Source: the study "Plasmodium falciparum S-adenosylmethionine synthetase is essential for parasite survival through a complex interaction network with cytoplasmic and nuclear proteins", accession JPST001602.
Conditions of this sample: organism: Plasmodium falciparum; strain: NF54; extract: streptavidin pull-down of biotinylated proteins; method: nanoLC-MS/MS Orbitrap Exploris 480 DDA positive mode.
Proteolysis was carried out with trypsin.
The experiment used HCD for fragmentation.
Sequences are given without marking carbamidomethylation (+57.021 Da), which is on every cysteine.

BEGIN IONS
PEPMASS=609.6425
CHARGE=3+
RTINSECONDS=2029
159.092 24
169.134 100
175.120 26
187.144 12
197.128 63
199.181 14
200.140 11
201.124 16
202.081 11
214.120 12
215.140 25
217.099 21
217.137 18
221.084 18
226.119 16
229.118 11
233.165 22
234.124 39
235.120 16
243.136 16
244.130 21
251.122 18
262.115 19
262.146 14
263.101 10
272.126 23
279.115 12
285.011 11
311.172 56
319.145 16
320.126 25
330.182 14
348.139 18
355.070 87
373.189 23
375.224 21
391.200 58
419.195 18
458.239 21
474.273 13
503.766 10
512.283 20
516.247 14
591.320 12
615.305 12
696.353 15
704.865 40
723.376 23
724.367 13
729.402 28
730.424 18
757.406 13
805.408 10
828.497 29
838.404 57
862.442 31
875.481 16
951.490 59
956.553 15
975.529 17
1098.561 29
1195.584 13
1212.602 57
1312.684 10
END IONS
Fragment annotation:
375.224: y3
512.283: y4
723.376: y6
838.404: y7
951.490: y8
1098.561: y9
1212.602: y10
704.865: y12²⁺
263.101: b2
320.126: b3
419.195: b4
516.247: b5
615.305: b6
244.130: y2-H2O
591.320: y5-H2O
1195.584: y10-NH3
696.353: y12-NH3²⁺
391.200: a4
272.126: N[+0.9840]GV internal
311.172: PVN internal
458.239: PVNF internal
474.273: VNFL internal
Rank 1: FN[+0.9840]GVPVNFLDNPHIDK, 0.98
Modified residues: deamidation on N2; Molecular formula: C84H123N21O25; Monoisotopic mass: 1825.8999 Da; Precursor error: +3.2 ppm; Intensity explained: 40%; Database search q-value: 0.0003; Residues whose order the peaks leave open: F1-N2, N11-P12, I14-K16